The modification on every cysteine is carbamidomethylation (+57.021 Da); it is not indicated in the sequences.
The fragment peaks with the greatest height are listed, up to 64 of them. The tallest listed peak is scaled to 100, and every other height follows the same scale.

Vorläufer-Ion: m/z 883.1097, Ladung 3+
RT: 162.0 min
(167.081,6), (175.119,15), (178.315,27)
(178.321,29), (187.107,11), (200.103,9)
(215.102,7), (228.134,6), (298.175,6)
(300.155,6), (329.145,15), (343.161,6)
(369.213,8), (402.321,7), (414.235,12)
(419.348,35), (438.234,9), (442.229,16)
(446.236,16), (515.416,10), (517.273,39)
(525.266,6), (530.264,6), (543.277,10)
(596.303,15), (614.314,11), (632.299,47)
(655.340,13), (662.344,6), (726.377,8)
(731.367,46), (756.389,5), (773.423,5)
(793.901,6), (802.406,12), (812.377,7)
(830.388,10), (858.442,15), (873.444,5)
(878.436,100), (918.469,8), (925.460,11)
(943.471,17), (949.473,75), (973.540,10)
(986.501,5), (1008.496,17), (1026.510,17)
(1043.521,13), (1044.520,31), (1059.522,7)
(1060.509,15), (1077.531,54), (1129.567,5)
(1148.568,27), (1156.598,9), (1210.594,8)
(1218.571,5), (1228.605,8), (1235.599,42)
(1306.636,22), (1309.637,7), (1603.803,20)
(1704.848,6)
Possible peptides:
- DVGGLTASEITPSLASAQAFVDAGVDR [near certain, 99%]
Modifications: none; Elemental formula: C113H183N31O42; Calculated monoisotopic mass: 2646.3137 Da; Precursor mass error: -2.4 ppm; Observed mass: 2646.307 Da; Stretches of unproven order: D1-V2, S8-E9, P12-S13, G24-D26
Peak annotations: {"175.119": "y1", "187.107": "a2", "200.103": "internal AQ", "215.102": "b2", "228.134": "internal GGL", "298.175": "internal PSL", "329.145": "b4", "343.161": "internal VDAG", "369.213": "internal PSLA", "414.235": "a5", "442.229": "b5", "446.236": "y4", "517.273": "y5", "525.266": "b6-H2O", "530.264": "y10-H2O^2", "543.277": "b6", "596.303": "b7-H2O", "614.314": "b7", "632.299": "y6", "731.367": "y7", "793.901": "y16-NH3^2", "802.406": "y16^2", "812.377": "b9-H2O", "830.388": "b9", "878.436": "y8", "925.460": "b10-H2O", "943.471": "b10", "949.473": "y9", "1008.496": "y20-H2O^2", "1026.510": "b11-H2O", "1044.520": "b11", "1059.522": "y10-H2O", "1060.509": "y10-NH3", "1077.531": "y10", "1148.568": "y11", "1210.594": "b13-H2O", "1218.571": "y12-NH3", "1228.605": "b13", "1235.599": "y12", "1306.636": "y13", "1603.803": "y16", "1704.848": "y17"}

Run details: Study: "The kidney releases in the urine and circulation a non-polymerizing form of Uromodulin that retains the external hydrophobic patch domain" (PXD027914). Recorded for this sample: organism: Homo sapiens; method: Orbitrap Fusion Lumos, trypsin digest, EThcD. Protease for the digest: trypsin. These are HCD spectra.